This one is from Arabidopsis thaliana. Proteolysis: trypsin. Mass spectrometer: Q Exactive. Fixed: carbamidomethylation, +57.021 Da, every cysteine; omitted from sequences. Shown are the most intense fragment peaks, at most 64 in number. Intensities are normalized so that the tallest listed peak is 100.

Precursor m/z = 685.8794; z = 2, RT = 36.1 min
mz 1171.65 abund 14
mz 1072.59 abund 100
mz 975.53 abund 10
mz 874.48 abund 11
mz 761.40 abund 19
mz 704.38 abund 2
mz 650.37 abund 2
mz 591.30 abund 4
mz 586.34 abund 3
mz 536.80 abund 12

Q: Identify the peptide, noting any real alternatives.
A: AQVPTIGLVMGER
Match confidence: almost certain

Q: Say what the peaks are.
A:
y10++	536.80
y11++	586.34
y5	591.30
y12++	650.37
y6	704.38
y7	761.40
y8	874.48
y9	975.53
y10	1072.59
y11	1171.65